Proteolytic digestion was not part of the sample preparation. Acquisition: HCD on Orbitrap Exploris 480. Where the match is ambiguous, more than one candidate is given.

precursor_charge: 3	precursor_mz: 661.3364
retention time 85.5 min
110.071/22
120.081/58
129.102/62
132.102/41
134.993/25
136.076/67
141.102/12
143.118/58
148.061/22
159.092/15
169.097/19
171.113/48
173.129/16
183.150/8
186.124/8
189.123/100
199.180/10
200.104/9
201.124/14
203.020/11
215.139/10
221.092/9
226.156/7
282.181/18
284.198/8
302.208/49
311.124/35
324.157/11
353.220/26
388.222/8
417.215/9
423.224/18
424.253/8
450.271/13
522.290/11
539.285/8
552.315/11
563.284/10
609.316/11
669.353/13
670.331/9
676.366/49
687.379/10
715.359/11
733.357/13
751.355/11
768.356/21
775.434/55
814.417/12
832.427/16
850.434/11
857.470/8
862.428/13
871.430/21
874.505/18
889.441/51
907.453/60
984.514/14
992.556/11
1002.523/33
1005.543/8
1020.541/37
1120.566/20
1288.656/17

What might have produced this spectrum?
PALAPPEVVMDPALAAQYE (confidence 0.99)

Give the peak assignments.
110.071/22 ?
120.081/58 ?
129.102/62 ?
132.102/41 ?
134.993/25 ?
136.076/67 Y immonium
141.102/12 a2
143.118/58 ?
148.061/22 y1
159.092/15 ?
169.097/19 b2
171.113/48 ?
173.129/16 ?
183.150/8 ?
186.124/8 ?
189.123/100 ?
199.180/10 ?
200.104/9 ?
201.124/14 ?
203.020/11 ?
215.139/10 ?
221.092/9 ?
226.156/7 ?
282.181/18 b3
284.198/8 ?
302.208/49 ?
311.124/35 y2
324.157/11 int PPE
353.220/26 b4
388.222/8 ?
417.215/9 ?
423.224/18 int PPEV
424.253/8 int PALAA
450.271/13 b5
522.290/11 int PPEVV
539.285/8 ?
552.315/11 int PALAAQ
563.284/10 ?
609.316/11 ?
669.353/13 ?
670.331/9 ?
676.366/49 b7
687.379/10 ?
715.359/11 ?
733.357/13 ?
751.355/11 ?
768.356/21 ?
775.434/55 b8
814.417/12 ?
832.427/16 ?
850.434/11 ?
857.470/8 ?
862.428/13 y8
871.430/21 ?
874.505/18 b9
889.441/51 ?
907.453/60 ?
984.514/14 ?
992.556/11 ?
1002.523/33 ?
1005.543/8 b10
1020.541/37 ?
1120.566/20 b11
1288.656/17 b13

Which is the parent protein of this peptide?
GTP-binding nuclear protein Ran (RAN, P62826, Homo sapiens), residues 180 to 198.

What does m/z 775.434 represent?
What appears at m/z 775.434 is b8, namely the first 8 residues (PALAPPEV), charge 1+.

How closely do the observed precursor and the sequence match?
The calculated value is m/z 661.3362, and the resulting error is +0.4 ppm.

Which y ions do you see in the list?
y1, y2 and y8.